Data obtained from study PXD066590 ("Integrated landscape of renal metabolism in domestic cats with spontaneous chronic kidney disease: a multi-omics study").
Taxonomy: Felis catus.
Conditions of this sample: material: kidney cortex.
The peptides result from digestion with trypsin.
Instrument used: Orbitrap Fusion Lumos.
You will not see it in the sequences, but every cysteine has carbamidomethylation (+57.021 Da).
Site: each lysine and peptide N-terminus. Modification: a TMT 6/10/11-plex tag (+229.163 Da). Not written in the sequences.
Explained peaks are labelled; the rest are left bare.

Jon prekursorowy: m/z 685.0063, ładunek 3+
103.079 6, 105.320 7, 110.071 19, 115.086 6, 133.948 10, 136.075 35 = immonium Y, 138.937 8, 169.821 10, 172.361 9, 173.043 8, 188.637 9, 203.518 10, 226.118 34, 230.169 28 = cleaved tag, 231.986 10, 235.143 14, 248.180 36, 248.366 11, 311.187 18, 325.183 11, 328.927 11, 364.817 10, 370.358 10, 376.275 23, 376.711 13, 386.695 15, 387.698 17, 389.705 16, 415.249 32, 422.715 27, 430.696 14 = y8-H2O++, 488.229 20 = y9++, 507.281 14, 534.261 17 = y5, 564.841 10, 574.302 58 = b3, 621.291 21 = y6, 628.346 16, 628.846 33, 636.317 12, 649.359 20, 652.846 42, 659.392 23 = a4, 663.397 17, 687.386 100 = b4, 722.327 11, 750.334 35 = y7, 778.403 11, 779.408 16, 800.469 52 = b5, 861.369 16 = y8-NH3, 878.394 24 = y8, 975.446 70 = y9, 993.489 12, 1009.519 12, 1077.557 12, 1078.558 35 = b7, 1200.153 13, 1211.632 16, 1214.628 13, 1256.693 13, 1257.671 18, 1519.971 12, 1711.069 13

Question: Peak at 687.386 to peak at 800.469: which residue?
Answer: The gap is 113.083, which matches leucine or isoleucine (L/I), residue mass 113.084.

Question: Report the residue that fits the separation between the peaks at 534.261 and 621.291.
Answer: That is a gap of 87.030, so it matches serine (S) (residue mass 87.032).

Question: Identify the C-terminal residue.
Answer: Residue: arginine (R).

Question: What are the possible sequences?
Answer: {"ETNLLYDPQESASSNR": 0.99}

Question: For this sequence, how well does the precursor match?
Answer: Calculated m/z: 685.0060; error: +0.4 ppm.

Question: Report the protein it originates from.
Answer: Aminopeptidase (ENPEP, A0ABI7YXB6), residues 364 to 379.

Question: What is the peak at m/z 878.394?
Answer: m/z 878.394 is y8: the last 8 residues (QESASSNR), charge 1+.